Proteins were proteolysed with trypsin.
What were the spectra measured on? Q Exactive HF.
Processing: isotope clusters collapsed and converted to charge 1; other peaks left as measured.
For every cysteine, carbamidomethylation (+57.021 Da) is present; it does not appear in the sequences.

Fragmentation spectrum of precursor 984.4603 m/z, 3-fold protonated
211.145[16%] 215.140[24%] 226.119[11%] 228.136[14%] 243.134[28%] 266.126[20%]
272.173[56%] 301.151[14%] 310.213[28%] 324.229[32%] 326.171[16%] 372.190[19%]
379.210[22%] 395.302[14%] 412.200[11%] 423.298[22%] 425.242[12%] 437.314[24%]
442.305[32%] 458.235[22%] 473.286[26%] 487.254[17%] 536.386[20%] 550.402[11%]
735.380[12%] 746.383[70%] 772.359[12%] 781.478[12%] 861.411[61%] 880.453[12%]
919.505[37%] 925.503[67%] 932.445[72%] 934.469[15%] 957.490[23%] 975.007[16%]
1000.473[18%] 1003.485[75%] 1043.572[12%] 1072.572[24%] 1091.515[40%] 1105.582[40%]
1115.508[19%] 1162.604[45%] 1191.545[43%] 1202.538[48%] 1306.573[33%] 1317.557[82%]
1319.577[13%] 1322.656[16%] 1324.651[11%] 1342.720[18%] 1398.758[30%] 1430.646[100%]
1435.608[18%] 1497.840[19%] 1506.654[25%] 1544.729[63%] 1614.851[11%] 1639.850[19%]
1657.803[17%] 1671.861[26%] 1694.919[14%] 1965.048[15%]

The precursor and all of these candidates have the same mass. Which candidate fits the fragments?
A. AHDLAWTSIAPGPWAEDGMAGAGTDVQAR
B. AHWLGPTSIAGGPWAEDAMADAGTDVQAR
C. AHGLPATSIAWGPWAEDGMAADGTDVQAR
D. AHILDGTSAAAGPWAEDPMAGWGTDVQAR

Pick C, AHGLPATSIAWGPWAEDGMAADGTDVQAR.

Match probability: 99%
Ions assigned: 1003.485: y10 | 932.445: y9 | 746.383: y7 | 861.411: y8 | 1162.604: b12 | 1191.545: y12 | 1105.582: b11 | 919.505: b10 | 1306.573: y13 | 473.286: y4 | 1506.654: y15 | 379.210: b4 | 266.126: b3 | 1435.608: y14 | 735.380: b8 | 412.200: internal AWGP